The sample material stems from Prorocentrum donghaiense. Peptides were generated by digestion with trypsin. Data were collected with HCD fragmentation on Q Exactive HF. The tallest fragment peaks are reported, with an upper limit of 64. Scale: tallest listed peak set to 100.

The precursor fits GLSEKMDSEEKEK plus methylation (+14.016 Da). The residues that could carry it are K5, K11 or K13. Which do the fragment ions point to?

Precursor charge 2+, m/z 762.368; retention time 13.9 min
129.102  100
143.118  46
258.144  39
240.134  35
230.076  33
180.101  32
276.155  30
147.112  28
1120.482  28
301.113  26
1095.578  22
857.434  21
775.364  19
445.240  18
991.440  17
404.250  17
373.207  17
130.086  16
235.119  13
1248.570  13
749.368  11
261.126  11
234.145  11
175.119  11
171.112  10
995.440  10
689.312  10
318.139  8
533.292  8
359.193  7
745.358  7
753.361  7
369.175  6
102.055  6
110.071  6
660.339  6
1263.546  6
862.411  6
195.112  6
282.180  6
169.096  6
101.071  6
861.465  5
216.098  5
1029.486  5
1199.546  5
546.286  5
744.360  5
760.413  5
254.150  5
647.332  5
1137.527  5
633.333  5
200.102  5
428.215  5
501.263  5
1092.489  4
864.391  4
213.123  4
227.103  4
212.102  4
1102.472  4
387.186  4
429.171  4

There is a fit between y3 at 404.250, b7 at 775.364 and b10 at 1120.482 and K5, and none between y3 at 404.250, b7 at 775.364 and b10 at 1120.482 and K11. Compatible with y1 at 147.112, y2 at 276.155 and b10 at 1120.482: K5. Not compatible: K13. Assigned site K5: GLSEK(me)MDSEEKEK.

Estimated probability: 90%
Peak labels:
y1-H2O	129.102
a2	143.118
b3	258.144
b3-H2O	240.134
y2	276.155
y1	147.112
b10	1120.482
b7	775.364
b9	991.440
y3	404.250
y1-NH3	130.086
b11	1248.570
y6	749.368
b2	171.112
y8	995.440
b12^2+	689.312
y4	533.292
a4	359.193
precursor-H2O^2+	753.361
b4-H2O	369.175
immonium E	102.055
b6	660.339
a10	1092.489
y7	864.391
b10-H2O	1102.472
b4	387.186